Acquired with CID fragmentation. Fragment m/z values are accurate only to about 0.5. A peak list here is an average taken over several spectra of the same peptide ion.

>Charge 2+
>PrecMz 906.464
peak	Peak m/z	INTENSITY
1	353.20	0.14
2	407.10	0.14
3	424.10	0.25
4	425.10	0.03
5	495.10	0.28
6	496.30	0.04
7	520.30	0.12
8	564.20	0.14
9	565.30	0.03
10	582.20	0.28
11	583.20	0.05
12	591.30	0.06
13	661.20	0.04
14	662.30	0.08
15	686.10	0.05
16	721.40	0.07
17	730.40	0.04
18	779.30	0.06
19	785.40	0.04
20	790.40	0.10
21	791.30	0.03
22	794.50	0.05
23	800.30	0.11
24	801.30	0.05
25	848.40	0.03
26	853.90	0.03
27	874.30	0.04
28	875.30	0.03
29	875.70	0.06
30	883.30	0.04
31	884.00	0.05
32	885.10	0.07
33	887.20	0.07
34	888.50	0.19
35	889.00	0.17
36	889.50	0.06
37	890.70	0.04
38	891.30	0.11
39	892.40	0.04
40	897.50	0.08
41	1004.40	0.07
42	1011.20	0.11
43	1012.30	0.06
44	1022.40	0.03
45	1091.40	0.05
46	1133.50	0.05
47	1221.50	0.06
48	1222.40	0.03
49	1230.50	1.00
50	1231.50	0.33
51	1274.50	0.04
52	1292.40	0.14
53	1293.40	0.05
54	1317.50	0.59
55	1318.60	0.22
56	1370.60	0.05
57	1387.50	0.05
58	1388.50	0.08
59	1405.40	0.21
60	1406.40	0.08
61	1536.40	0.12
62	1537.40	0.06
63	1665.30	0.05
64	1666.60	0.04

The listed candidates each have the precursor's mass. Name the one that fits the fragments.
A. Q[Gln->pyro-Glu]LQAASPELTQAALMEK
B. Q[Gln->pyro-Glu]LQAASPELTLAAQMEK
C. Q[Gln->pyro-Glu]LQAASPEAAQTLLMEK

The answer is A. Matched b and y ions: 22 for A, 17 for B and 16 for C.

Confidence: 99%
Annotated peaks: 1230.50 [y11] | 1317.50 [y12] | 1231.50 [y11 iso1] | 582.20 [b6] | 495.10 [b5] | 424.10 [b4] | 1318.60 [y12 iso1] | 1405.40 [b14] | 407.10 [y3 or b4-NH3] | 1292.40 [b13] | 564.20 [b6-H2O] | 353.20 [b3] | 1536.40 [b15] | 520.30 [y4] | 891.30 [y8] | 790.40 [y7] | 1406.40 [b14 iso1] | 1388.50 [y13] | 897.50 [parent-H2O^2] | 1221.50 [b12] | 591.30 [y5] | 1537.40 [b15 iso1] | 1387.50 [b14-H2O] | 1370.60 [y13-H2O] | 794.50 [y15^2] | 583.20 [b6 iso1] | 1293.40 [b13 iso1] | 661.20 [b7-H2O] | 892.40 [y8 iso1] | 1274.50 [b13-H2O] | 730.40 [y14^2] | 496.30 [b5 iso1] | 874.30 [y8-NH3] | 1022.40 [b10] | 425.10 [b4 iso1] | 1222.40 [b12 iso1]